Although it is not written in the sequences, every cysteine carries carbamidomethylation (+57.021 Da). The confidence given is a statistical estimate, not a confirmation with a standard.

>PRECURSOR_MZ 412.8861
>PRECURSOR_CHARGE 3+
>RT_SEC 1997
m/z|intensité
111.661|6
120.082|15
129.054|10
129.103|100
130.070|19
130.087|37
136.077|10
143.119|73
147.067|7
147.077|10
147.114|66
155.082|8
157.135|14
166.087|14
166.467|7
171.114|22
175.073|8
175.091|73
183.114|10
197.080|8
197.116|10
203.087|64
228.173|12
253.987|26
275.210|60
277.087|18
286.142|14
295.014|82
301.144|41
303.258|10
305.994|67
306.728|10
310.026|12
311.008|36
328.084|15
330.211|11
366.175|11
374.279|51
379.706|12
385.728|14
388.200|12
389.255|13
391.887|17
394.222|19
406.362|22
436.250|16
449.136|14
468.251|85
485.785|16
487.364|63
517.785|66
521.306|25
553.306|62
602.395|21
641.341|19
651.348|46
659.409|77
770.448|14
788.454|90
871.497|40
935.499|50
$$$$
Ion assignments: y1 +K at 147.114, y2 +K at 275.210, y3 +V at 374.279, y4 +L at 487.364, y5 +D at 602.395, y6 +G at 659.409, y6^2 at 330.211, y7 +E at 788.454, y8 +M[Oxidation] at 935.499, y8^2 at 468.251, y9^2 +V at 517.785, y10^2 +A at 553.306, b2 +MA at 203.087, y1-18 at 129.103, y1-17 at 130.087, y7-18 at 770.448, y7-18^2 at 385.728, y8-64 at 871.497, y8-64^2 at 436.250, y9-64^2 at 485.785, y10-64^2 at 521.306, a2 at 175.091, internal AV-28 at 143.119, internal AV at 171.114, internal VK at 228.173, internal M[Oxidation]E at 277.087, internal GDL at 286.142, internal M[Oxidation]EGD at 449.136
Potential peptides: {"MAVM[Oxidation]EGDLVKK": "high"}
Mods: oxidation on M4; Chemical formula: C52H93N13O17S2; Mass error: +9.0 ppm; Share of listed intensity explained: 67%; Backbone bonds with an ion: 10 of 10; Protein match: Rho GTPase-activating protein 17 (ARHGAP17, Q68EM7); Residues: 485-495; Species: Homo sapiens; Measured neutral mass: 1235.636 Da

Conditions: The sample was prepared from Homo sapiens. Fragmentation method: HCD.